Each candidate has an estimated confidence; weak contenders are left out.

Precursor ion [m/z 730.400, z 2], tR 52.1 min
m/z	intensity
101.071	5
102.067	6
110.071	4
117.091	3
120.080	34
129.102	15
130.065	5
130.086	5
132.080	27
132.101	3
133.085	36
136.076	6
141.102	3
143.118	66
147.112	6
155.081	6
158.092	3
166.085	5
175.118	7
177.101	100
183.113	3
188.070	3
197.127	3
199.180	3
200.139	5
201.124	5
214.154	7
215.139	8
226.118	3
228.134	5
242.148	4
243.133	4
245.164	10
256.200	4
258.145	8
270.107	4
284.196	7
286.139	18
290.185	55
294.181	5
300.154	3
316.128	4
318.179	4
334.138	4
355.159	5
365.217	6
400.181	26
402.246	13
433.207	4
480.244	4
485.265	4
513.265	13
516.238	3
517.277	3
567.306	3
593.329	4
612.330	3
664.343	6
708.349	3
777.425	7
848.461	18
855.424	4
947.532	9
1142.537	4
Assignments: 120.08 [immonium F] | 143.12 [a1] | 158.09 [y1-NH3] | 175.12 [y1] | 258.15 [a2] | 284.20 [internal LVA] | 286.14 [b2] | 400.18 [b3] | 402.25 [y3] | 513.27 [b4] | 517.28 [y4] | 612.33 [b5] | 664.34 [y5] | 777.43 [y6] | 848.46 [y7] | 947.53 [y8]
Candidate peptides: {"[+57.0215]-LDNLVAIFDINR": 0.70}

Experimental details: Protein digestion was performed with trypsin. Fragmentation | HCD.